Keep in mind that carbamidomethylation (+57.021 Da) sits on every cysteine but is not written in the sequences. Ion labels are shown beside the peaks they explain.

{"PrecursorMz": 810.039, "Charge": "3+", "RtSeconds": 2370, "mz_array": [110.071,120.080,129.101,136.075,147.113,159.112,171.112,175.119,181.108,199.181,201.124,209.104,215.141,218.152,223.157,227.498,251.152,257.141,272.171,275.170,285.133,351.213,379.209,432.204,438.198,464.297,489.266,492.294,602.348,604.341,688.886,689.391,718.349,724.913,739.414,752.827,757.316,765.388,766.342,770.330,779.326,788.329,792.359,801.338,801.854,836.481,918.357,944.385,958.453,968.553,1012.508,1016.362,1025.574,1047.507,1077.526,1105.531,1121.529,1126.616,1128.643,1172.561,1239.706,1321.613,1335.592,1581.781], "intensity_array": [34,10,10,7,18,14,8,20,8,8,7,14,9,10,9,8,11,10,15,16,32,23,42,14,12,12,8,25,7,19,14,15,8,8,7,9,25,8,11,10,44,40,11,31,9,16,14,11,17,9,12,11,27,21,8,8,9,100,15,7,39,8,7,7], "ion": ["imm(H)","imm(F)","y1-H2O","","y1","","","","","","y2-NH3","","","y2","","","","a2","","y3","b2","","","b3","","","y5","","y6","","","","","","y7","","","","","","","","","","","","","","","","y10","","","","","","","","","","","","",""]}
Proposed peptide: FHFHWGITDDCGSEHLVDGAK - probable, 90%
Modified residues: only the fixed ones; Elemental formula: C108H150N30O33S; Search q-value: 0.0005; Order taken from the database: F1-H2, H4-C11, G12-E14, V17-D18

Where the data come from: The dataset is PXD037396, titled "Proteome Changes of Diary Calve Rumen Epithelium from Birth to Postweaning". The sample material stems from Bos taurus. Conditions of this sample: strain: Holstein; material: rumen epithelium. Proteins were proteolysed with trypsin. MS/MS on Q Exactive HF, fragmentation by HCD.